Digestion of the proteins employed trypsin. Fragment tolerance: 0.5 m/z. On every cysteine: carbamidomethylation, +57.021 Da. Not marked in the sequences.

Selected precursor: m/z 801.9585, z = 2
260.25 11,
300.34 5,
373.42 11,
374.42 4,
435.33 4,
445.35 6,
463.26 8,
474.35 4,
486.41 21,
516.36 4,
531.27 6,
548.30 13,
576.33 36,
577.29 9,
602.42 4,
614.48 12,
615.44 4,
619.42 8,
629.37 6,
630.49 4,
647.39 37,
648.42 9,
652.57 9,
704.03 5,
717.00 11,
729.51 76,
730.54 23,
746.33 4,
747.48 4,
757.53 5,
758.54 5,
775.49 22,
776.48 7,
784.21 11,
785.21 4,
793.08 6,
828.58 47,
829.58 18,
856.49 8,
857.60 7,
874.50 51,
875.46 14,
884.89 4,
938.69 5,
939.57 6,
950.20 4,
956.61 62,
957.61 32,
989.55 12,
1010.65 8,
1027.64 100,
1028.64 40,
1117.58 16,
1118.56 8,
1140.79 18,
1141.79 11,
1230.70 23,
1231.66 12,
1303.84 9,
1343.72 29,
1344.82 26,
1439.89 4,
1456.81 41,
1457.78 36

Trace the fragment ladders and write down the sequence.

The 2+ precursor ion, m/z 801.9585, has neutral mass 1601.902 Da.

The y-ion series, read from the C-terminus, with a start of 19.018 (water plus a proton):
y2 260.25: +241.23 = a gap that could be K/Q + L/I
y3 373.42: +113.17 = L/I
y4 486.41: +112.99 = L/I
y5 614.48: +128.07 = K/Q
y6 729.51: +115.03 = D
y7 828.58: +99.07 = V
y8 956.61: +128.03 = K/Q
y9 1027.64: +71.03 = A
y10 1140.79: +113.15 = L/I
y11 1303.84: +163.05 = Y
From the last y ion to the intact peptide (MH+): 299.07 = a gap that could be L/I + W

Start at 1.007 (a proton) and follow the b series from the N-terminus:
b(n) 300.34: +299.33 = a gap that could be L/I + W
b(n) 463.26: +162.92 = Y
b(n) 576.33: +113.07 = L/I
b(n) 647.39: +71.06 = A
b(n) 775.49: +128.10 = K/Q
b(n) 874.50: +99.01 = V
b(n) 989.55: +115.05 = D
b(n) 1117.58: +128.03 = K/Q
b(n) 1230.70: +113.12 = L/I
b(n) 1343.72: +113.02 = L/I
b(n) 1456.81: +113.09 = L/I
Last b -> MH+ - H2O (whole peptide): 128.09 = K/Q

Together the steps give [gap 299.33]YLA(K/Q)VD(K/Q)LLL(K/Q), with each open stretch written as its mass. Each L may be isoleucine.

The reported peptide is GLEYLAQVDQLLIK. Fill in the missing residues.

299.33 Da is GLE, whose residues add up to 299.148.
Its calculated mass is 1601.903 Da, and the precursor gives 1601.902.

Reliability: near certain, 99%
Marked peaks: 260.25 [y2+], 300.34 [b3+], 373.42 [y3+], 374.42 [y3+ iso1], 435.33 [a4+], 445.35 [b4-H2O+], 463.26 [b4+], 486.41 [y4+], 548.30 [a5+], 576.33 [b5+], 577.29 [b5+ iso1], 614.48 [y5+], 615.44 [y5+ iso1], 619.42 [a6+], 629.37 [b6-H2O+], 647.39 [b6+], 648.42 [b6+ iso1], 652.57 [y11++], 717.00 [y12++], 729.51 [y6+], 730.54 [y6+ iso1], 757.53 [b7-H2O+], 775.49 [b7+], 776.48 [b7+ iso1], 793.08 [prec-H2O++], 828.58 [y7+], 829.58 [y7+ iso1], 856.49 [b8-H2O+], 874.50 [b8+], 875.46 [b8+ iso1], 938.69 [y8-H2O+], 939.57 [y8-NH3+], 956.61 [y8+], 957.61 [y8+ iso1], 989.55 [b9+], 1010.65 [y9-NH3+], 1027.64 [y9+], 1028.64 [y9+ iso1], 1117.58 [b10+], 1118.56 [b10+ iso1], 1140.79 [y10+], 1141.79 [y10+ iso1], 1230.70 [b11+], 1231.66 [b11+ iso1], 1303.84 [y11+], 1343.72 [b12+], 1344.82 [b12+ iso1], 1439.89 [b13-NH3+], 1456.81 [b13+], 1457.78 [b13+ iso1]